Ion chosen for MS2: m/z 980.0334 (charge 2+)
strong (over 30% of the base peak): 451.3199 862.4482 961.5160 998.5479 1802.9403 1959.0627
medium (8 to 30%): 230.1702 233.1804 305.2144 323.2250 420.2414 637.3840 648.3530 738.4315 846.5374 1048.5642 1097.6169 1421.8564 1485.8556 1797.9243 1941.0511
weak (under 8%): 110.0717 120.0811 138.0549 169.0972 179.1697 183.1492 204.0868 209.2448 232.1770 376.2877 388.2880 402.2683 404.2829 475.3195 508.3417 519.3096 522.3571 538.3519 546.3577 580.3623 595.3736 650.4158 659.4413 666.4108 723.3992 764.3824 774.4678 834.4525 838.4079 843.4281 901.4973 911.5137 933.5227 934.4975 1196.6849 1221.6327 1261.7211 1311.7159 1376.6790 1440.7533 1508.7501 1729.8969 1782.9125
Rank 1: [TMTpro]-DVEDVVPYTGEK[TMTpro] (very strong, 99%)
Mods: a TMTpro tag on the N-terminus and a TMTpro tag on K12
Theoretical neutral mass: 1958.0494 Da
Bonds covered: 11 of 11
Protein match: Tropomodulin-3 (LOC103054470, A0A9F5N1J2)
Organism: Python bivittatus
Measured neutral mass: 1958.052 Da
Order not fixed by the main ion series: none
Peak assignments: 451.3199 (y1); 580.3623 (y2); 637.3840 (y3); 738.4315 (y4); 901.4973 (y5); 998.5479 (y6); 1097.6169 (y7); 1196.6849 (y8); 1311.7159 (y9); 1440.7533 (y10); 420.2414 (b1); 519.3096 (b2); 648.3530 (b3); 862.4482 (b5); 961.5160 (b6); 1221.6327 (b8); 1508.7501 (b11); 834.4525 (a5); 933.5227 (a6); 1959.0627 (p); 305.2144 (whole tag)

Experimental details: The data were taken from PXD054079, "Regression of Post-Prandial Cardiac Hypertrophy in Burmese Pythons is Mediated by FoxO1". Sampled organism(s): Python bivittatus. Proteolytic enzyme: trypsin. The mass spectrometer used for acquisition was Q Exactive HF-X. The software merged each recognised isotope cluster into one peak at charge 1.